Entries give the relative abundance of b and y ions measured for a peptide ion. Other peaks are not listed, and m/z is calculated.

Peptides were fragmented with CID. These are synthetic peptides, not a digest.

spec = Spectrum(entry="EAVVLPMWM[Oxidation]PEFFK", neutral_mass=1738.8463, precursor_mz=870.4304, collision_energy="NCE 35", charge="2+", Mz=[300.16, 399.22, 441.25, 512.31, 614.78, 667.34, 671.32, 720.86, 740.40, 770.39, 805.91, 814.38, 926.48, 1000.46, 1073.52, 1131.50, 1228.55, 1299.61, 1341.64, 1440.71, 1446.68], I=[400, 600, 200, 2200, 1000, 1000, 800, 200, 200, 200, 100, 500, 300, 400, 600, 100, 10000, 100, 1400, 500, 200], ion=["b3+", "b4+", "y3+", "b5+", "y9++", "y5+", "y10++", "y11++", "b7+", "y12++", "y13++", "y6+", "b8+", "y7+", "b9+", "y8+", "y9+", "b11+", "y10+", "y11+", "b12+"])

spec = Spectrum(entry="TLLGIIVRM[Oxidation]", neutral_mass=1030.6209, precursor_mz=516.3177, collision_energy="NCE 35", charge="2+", Mz=[166.05, 215.14, 322.15, 328.22, 385.24, 409.25, 421.22, 433.79, 465.79, 498.33, 534.31, 611.41, 647.39, 704.41, 710.48, 817.50, 866.58], I=[900, 4199, 2900, 2100, 1400, 5498, 4500, 300, 100, 5400, 10000, 2300, 2000, 7202, 1400, 7402, 2500], ion=["y1+", "b2+", "y2+", "b3+", "b4+", "y7++", "y3+", "b8++", "y8++", "b5+", "y4+", "b6+", "y5+", "y6+", "b7+", "y7+", "b8+"])

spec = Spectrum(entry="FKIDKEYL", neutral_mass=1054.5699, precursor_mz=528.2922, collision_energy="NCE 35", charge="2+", Mz=[276.17, 295.17, 316.69, 389.25, 390.71, 454.76, 462.74, 504.28, 552.30, 632.38, 667.33, 761.42, 780.41, 908.51, 924.48], I=[3101, 700, 100, 1700, 300, 2500, 7300, 1100, 900, 600, 2600, 900, 10000, 200, 1400], ion=["b2+", "y2+", "b5++", "b3+", "y6++", "y7++", "b7++", "b4+", "y4+", "b5+", "y5+", "b6+", "y6+", "y7+", "b7+"])

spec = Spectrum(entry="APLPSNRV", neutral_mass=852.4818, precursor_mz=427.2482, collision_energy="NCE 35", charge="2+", Mz=[169.10, 282.18, 286.66, 343.20, 368.71, 379.23, 391.73, 475.26, 572.32, 685.40], I=[1600, 2700, 800, 3000, 200, 300, 1899, 500, 10000, 1500], ion=["b2+", "b3+", "y5++", "y6++", "b7++", "b4+", "y7++", "y4+", "y5+", "y6+"])

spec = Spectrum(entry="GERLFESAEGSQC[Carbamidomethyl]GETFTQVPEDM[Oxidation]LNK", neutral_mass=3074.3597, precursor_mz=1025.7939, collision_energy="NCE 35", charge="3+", Mz=[521.28, 603.32, 636.30, 719.85, 726.31, 732.37, 754.83, 765.34, 784.37, 819.40, 862.40, 869.87, 890.44, 892.90, 943.40, 956.92, 961.47, 993.93, 1000.44, 1019.48, 1057.96, 1076.50, 1089.52, 1093.47, 1107.49, 1128.99, 1156.02, 1163.53, 1172.51, 1190.57, 1220.54, 1278.05, 1291.59, 1310.56, 1337.64, 1351.57, 1408.11, 1438.69, 1451.62, 1637.69], I=[100, 200, 100, 100, 100, 500, 200, 400, 100, 400, 10000, 300, 300, 300, 1100, 300, 1801, 1500, 200, 300, 1200, 200, 1200, 700, 6602, 100, 200, 300, 300, 1100, 100, 200, 300, 200, 400, 100, 100, 400, 200, 100], ion=["y4+", "b5+", "y5+", "y12++", "b13++", "b6+", "b14++", "y6+", "y13++", "b7+", "y7+", "b16++", "b8+", "y15++", "b17++", "y16++", "y8+", "b18++", "y17++", "b9+", "b19++", "b10+", "y9+", "y19++", "b20++", "y20++", "b21++", "b11+", "y21++", "y10+", "b22++", "b23++", "b12+", "y23++", "y11+", "b24++", "b25++", "y12+", "b13+", "b15+"])

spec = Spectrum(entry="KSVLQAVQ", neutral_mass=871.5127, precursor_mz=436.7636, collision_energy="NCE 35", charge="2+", Mz=[147.08, 246.14, 314.19, 315.20, 317.18, 363.73, 428.29, 445.24, 556.35, 558.32, 627.38, 726.45], I=[3401, 800, 100, 300, 1500, 600, 2500, 700, 2400, 500, 1300, 10000], ion=["y1+", "y2+", "b6++", "b3+", "y3+", "b7++", "b4+", "y4+", "b5+", "y5+", "b6+", "b7+"])

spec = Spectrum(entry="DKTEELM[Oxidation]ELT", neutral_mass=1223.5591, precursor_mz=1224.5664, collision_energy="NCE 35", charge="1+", Mz=[474.22, 603.26, 716.35, 863.38, 981.44, 992.42, 1105.51, 1109.54], I=[100, 500, 1200, 900, 100, 2200, 10000, 1400], ion=["b4+", "b5+", "b6+", "b7+", "y8+", "b8+", "b9+", "y9+"])

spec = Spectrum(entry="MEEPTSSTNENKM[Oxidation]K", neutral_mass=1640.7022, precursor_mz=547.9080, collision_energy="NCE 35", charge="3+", Mz=[261.09, 390.13, 484.23, 527.75, 536.29, 578.27, 626.80, 691.32, 755.84], I=[3000, 1801, 200, 500, 1000, 200, 7900, 10000, 9902], ion=["b2+", "b3+", "y8++", "y9++", "y4+", "y10++", "y11++", "y12++", "y13++"])

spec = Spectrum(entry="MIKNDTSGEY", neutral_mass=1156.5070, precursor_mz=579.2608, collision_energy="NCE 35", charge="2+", Mz=[182.08, 245.13, 301.65, 311.12, 368.15, 373.23, 424.20, 455.18, 457.20, 487.27, 488.72, 556.22, 602.30, 671.25, 703.34, 785.29, 790.38, 847.40, 913.39, 976.44, 1026.47], I=[1555, 1666, 111, 444, 555, 333, 222, 889, 555, 555, 10000, 3889, 778, 333, 1333, 1222, 1333, 778, 7666, 3889, 778], ion=["y1+", "b2+", "b5++", "y2+", "y3+", "b3+", "b8++", "y4+", "y8++", "b4+", "b9++", "y5+", "b5+", "y6+", "b6+", "y7+", "b7+", "b8+", "y8+", "b9+", "y9+"])

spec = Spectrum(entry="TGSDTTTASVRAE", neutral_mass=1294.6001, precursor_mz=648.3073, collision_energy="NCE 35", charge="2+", Mz=[219.10, 246.11, 361.14, 375.20, 462.18, 468.24, 474.27, 525.76, 539.26, 561.30, 563.23, 569.27, 574.78, 597.78, 632.34, 664.28, 733.38, 735.32, 822.35, 834.43, 921.42, 935.48, 1050.51, 1077.52, 1137.54, 1148.55], I=[575, 345, 1954, 7241, 2184, 460, 3909, 1149, 5747, 10000, 1840, 1379, 4597, 345, 7700, 460, 7358, 2988, 1149, 6094, 1265, 3562, 1265, 2529, 575, 345], ion=["y2+", "b3+", "b4+", "y3+", "b5+", "y9++", "y4+", "y10++", "b11++", "y5+", "b6+", "y11++", "b12++", "y12++", "y6+", "b7+", "y7+", "b8+", "b9+", "y8+", "b10+", "y9+", "y10+", "b11+", "y11+", "b12+"])

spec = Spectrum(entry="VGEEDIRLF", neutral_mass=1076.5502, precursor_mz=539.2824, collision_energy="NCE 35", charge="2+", Mz=[166.09, 279.17, 286.14, 396.72, 400.20, 415.18, 435.27, 456.74, 461.24, 489.75, 530.21, 548.36, 643.29, 663.38, 792.43, 799.39, 912.48], I=[2500, 2400, 100, 1700, 500, 600, 10000, 4199, 200, 200, 7900, 2800, 700, 6499, 400, 1100, 2000], ion=["y1+", "y2+", "b3+", "y6++", "b7++", "b4+", "y3+", "b8++", "y7++", "y8++", "b5+", "y4+", "b6+", "y5+", "y6+", "b7+", "b8+"])

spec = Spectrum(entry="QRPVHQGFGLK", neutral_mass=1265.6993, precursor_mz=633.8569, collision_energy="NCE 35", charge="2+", Mz=[260.20, 261.16, 285.17, 317.22, 373.71, 393.72, 402.22, 464.29, 475.75, 481.29, 491.78, 504.26, 521.31, 560.80, 569.83, 618.35, 649.37, 746.41, 786.43, 803.43, 885.49, 950.50, 982.55, 1007.52, 1120.60, 1138.65], I=[461, 308, 2307, 1230, 1077, 769, 615, 1538, 1384, 2000, 615, 10000, 3230, 7539, 4153, 6460, 1692, 2615, 2769, 1846, 308, 2153, 9385, 1077, 2000, 461], ion=["y2+", "y5++", "b2+", "y3+", "b6++", "y7++", "b7++", "y4+", "b8++", "b4+", "y9++", "b9++", "y5+", "b10++", "y10++", "b5+", "y6+", "b6+", "y7+", "b7+", "y8+", "b8+", "y9+", "b9+", "b10+", "y10+"])

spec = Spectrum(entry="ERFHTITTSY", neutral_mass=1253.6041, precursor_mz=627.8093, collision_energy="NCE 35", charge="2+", Mz=[182.08, 269.11, 286.15, 336.17, 370.16, 392.71, 433.22, 443.23, 471.21, 485.24, 493.76, 537.27, 563.29, 570.28, 584.29, 671.33, 685.34, 784.41, 822.40, 885.46, 969.47, 986.51, 1073.54], I=[282, 3804, 563, 704, 1267, 1409, 423, 1549, 3943, 5493, 2817, 4507, 986, 3804, 845, 1691, 845, 10000, 423, 3240, 986, 1409, 282], ion=["y1+", "y2+", "b2+", "b5++", "y3+", "b6++", "b3+", "b7++", "y4+", "y8++", "b8++", "b9++", "y9++", "b4+", "y5+", "b5+", "y6+", "b6+", "y7+", "b7+", "y8+", "b8+", "b9+"])